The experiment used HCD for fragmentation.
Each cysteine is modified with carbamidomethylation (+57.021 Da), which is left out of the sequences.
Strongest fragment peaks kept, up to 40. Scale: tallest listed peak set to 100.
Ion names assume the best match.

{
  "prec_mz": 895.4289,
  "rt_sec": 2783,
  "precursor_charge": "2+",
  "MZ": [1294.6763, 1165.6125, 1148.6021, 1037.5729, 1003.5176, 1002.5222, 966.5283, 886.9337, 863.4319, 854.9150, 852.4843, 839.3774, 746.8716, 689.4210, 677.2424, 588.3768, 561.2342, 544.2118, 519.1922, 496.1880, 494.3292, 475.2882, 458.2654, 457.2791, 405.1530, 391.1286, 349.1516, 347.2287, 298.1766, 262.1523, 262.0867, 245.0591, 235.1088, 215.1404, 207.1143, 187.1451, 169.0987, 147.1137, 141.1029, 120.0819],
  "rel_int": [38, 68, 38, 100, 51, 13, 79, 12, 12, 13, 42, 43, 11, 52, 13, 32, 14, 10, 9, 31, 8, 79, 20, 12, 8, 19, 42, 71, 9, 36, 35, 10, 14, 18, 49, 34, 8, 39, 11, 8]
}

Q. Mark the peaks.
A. y9 (1037.57), y8 (966.53), y4 (475.29), y3 (347.23), y10 (1165.61), y6 (689.42), a2 (207.11), y7 (852.48), b3 (349.15), y1 (147.11), y11 (1294.68), y10-NH3 (1148.60), NM[+15.9949] internal (262.09), TI-CO internal (187.15), y5 (588.38), b4 (496.19), y4-NH3 (458.27), NM[+15.9949]E internal (391.13), TI internal (215.14), b5-CH4SO (561.23), b2 (235.11), y4-H2O (457.28), prec-CH4SO++ (863.43), NM[+15.9949]EQ internal (519.19), Imm-F (120.08)

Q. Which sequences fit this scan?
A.
#1 SFNM[+15.9949]EQANYTIQSLK	0.99

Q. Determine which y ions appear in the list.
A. y1, y3, y4, y5, y6, y7, y8, y9, y10 and y11.

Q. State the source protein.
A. Charged multivesicular body protein 5 (CHMP5, Q9NZZ3), residues 86 to 100.

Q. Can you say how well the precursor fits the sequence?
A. The m/z should be 895.4249 in theory, so the error is +4.5 ppm.